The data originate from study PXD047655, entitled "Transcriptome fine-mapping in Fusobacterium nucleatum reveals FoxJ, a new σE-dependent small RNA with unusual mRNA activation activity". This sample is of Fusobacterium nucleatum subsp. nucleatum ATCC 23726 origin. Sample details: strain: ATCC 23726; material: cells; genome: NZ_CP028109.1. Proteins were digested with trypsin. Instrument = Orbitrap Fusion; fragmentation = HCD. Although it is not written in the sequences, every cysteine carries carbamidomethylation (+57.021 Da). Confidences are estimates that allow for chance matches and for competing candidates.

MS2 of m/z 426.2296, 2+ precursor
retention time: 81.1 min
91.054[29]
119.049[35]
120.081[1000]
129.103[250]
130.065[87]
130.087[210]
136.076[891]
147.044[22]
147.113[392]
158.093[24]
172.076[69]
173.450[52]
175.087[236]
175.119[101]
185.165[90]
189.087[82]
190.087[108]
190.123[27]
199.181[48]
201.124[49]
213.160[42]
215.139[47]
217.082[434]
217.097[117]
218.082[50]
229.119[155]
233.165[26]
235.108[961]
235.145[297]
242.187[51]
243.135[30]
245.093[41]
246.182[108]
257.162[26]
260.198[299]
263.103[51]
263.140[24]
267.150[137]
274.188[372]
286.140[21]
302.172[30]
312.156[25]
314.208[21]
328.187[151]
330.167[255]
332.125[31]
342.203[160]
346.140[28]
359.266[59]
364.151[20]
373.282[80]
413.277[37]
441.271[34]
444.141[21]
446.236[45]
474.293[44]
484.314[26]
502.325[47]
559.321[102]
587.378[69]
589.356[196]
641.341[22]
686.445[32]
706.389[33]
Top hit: DFSEILK
Est. probability: 99%
Mods: none
Molecular formula: C39H62N8O13
Theoretical neutral mass: 850.4436 Da
Precursor mass error: +1.2 ppm
Share of listed intensity explained: 46%
Source protein: UDP-N-acetylmuramoyl-tripeptide--D-alanyl-D-alanine ligase (murF, D5RBB5)
Residues: 179-185
Organism: Fusobacterium nucleatum
Observed mass: 850.445 Da
Stretches of unproven order: D1-F2
What each peak is:
91.054[29] (n/a)
119.049[35] (n/a)
120.081[1000] (F immonium)
129.103[250] (y1-18)
130.065[87] (n/a)
130.087[210] (y1-17)
136.076[891] (n/a)
147.044[22] (n/a)
147.113[392] (y1)
158.093[24] (n/a)
172.076[69] (n/a)
173.450[52] (n/a)
175.087[236] (n/a)
175.119[101] (n/a)
185.165[90] (n/a)
189.087[82] (n/a)
190.087[108] (n/a)
190.123[27] (n/a)
199.181[48] (n/a)
201.124[49] (n/a)
213.160[42] (n/a)
215.139[47] (n/a)
217.082[434] (n/a)
217.097[117] (n/a)
218.082[50] (n/a)
229.119[155] (n/a)
233.165[26] (n/a)
235.108[961] (a2)
235.145[297] (n/a)
242.187[51] (y2-18)
243.135[30] (n/a)
245.093[41] (b2-18)
246.182[108] (n/a)
257.162[26] (n/a)
260.198[299] (y2)
263.103[51] (b2)
263.140[24] (n/a)
267.150[137] (n/a)
274.188[372] (n/a)
286.140[21] (n/a)
302.172[30] (n/a)
312.156[25] (int. SEI-18)
314.208[21] (n/a)
328.187[151] (n/a)
330.167[255] (int. SEI)
332.125[31] (b3-18)
342.203[160] (n/a)
346.140[28] (int. FSE-18)
359.266[59] (n/a)
364.151[20] (int. FSE)
373.282[80] (y3)
413.277[37] (n/a)
441.271[34] (n/a)
444.141[21] (n/a)
446.236[45] (n/a)
474.293[44] (n/a)
484.314[26] (y4-18)
502.325[47] (y4)
559.321[102] (n/a)
587.378[69] (n/a)
589.356[196] (y5)
641.341[22] (n/a)
686.445[32] (n/a)
706.389[33] (n/a)